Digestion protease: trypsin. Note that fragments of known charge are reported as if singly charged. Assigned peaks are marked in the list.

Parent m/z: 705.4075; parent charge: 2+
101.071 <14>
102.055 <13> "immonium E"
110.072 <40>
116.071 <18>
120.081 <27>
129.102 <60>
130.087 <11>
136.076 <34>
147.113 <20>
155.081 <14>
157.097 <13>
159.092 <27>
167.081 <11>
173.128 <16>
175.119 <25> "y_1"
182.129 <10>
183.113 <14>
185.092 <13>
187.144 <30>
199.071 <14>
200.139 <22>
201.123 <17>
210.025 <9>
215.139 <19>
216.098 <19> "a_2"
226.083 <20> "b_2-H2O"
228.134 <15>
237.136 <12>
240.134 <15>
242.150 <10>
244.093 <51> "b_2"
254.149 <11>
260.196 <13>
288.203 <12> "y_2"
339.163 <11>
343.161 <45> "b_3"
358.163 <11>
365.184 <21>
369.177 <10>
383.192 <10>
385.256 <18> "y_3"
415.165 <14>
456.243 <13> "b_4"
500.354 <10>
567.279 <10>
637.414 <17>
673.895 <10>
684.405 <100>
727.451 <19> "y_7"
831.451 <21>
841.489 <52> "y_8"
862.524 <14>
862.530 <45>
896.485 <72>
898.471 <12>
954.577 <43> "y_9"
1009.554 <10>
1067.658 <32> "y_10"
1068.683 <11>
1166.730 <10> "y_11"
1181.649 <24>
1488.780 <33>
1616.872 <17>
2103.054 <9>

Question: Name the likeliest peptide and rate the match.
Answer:
  NEVLLNSAALPIR (very high)

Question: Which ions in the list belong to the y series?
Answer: y1, y2, y3, y7, y8, y9, y10 and y11.

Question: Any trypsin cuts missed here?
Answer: None were missed.

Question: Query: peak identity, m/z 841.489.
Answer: The annotation at m/z 841.489 is y_8, which stands for the last 8 residues (NSAALPIR), charge 1+.